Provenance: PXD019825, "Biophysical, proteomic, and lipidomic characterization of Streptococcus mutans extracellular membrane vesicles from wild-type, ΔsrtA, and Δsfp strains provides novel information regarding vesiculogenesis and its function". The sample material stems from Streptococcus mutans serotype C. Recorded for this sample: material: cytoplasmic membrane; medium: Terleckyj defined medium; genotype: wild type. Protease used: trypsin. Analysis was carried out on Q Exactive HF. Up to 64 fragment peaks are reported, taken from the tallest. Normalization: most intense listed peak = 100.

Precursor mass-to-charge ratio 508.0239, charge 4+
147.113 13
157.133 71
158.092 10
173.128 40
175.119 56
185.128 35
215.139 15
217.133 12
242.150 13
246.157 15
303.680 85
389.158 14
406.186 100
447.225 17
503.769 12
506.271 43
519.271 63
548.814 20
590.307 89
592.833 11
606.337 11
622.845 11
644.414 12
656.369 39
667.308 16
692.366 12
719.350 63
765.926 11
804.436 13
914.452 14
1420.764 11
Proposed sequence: ALGLKGKDDAELVEALC(cam)AR (confidence 0.99)
PTMs: carbamidomethylation on C17; Monoisotopic mass: 2028.0674 Da; Error: -0.4 ppm; Share of listed intensity explained: 58%; Backbone bonds with an ion: 9 of 18; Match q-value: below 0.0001; Protein match: Aldehyde-alcohol dehydrogenase (adhE, A0AAX1K2M4); Location: 810-828; Species: Streptococcus mutans; Observed mass: 2028.066 Da; Order not shown by the fragments: A1-L2, L4-L12
Marked peaks: 406.186 y3, 590.307 y5, 157.133 a2, 519.271 y4, 719.350 y6, 175.119 y1, 185.128 b2, 246.157 y2, 389.158 y3-17, 242.150 b3, 503.769 precursor-17^4, 606.337 b12^2, 158.092 y1-17